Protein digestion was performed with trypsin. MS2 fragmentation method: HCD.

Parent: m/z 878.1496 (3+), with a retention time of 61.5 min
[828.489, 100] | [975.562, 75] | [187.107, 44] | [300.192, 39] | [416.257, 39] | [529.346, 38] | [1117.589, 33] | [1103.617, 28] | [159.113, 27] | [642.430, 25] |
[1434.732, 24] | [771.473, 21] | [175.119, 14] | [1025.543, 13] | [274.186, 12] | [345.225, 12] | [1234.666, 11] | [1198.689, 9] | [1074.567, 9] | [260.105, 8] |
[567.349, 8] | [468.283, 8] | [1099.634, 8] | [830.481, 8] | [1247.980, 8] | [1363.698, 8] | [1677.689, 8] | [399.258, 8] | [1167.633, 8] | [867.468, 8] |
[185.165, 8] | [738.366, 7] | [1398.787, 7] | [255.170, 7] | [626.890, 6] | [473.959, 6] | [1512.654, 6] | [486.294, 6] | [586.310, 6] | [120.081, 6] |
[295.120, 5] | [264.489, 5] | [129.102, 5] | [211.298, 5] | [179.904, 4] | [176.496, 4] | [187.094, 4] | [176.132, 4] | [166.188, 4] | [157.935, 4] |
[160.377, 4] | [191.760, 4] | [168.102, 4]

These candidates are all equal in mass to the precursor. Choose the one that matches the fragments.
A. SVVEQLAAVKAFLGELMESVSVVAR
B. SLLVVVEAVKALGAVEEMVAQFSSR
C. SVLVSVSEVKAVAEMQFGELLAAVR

Selected: C, SVLVSVSEVKAVAEMQFGELLAAVR. Looking at matched b and y ions, we get 3 for A, 1 for B and 21 for C.

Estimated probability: 99%
Marked peaks: 120.081 is Imm-F, 159.113 is a(2), 175.119 is y(1), 187.107 is b(2), 260.105 is internal MQ, 274.186 is y(2), 300.192 is b(3), 345.225 is y(3), 399.258 is b(4), 416.257 is y(4), 468.283 is b(5)-H2O, 486.294 is b(5), 529.346 is y(5), 567.349 is b(6)-H2O, 642.430 is y(6), 771.473 is y(7), 828.489 is y(8), 975.562 is y(9), 1099.634 is b(11), 1103.617 is y(10), 1117.589 is y(21)++, 1198.689 is b(12), 1234.666 is y(11), 1363.698 is y(12), 1398.787 is b(14), 1434.732 is y(13)